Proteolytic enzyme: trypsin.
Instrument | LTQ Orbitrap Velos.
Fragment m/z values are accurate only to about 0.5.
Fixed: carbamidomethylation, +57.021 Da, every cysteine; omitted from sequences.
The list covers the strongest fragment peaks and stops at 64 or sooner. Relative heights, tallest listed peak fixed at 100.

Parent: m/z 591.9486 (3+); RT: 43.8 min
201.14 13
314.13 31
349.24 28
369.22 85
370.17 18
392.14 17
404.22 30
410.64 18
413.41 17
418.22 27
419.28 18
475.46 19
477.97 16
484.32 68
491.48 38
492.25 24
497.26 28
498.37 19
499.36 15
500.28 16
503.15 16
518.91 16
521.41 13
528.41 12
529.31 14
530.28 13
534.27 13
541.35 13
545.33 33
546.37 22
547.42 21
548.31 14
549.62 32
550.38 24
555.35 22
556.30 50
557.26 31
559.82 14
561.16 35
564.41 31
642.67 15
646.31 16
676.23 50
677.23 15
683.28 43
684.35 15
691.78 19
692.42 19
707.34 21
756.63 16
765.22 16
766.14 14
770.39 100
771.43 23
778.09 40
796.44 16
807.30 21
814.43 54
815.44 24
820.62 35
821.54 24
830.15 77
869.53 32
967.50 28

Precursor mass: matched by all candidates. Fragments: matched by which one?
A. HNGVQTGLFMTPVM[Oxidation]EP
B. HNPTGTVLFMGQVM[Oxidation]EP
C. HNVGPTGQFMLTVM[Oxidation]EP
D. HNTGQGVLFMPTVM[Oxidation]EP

B (HNPTGTVLFMGQVM[Oxidation]EP).

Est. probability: 99%
Fragment matches: b3 349.24, y3 392.14, b8(2+) 410.64, b9-H2O(2+) 475.46, b9(2+) 484.32, y4 491.48, b10(2+) 549.62, b12(2+) 642.67, y6 676.23, y6+i 677.23, b13(2+) 691.78, b7 707.34, y7 807.30, b8 820.62, b15(2+) 830.15, b9 967.50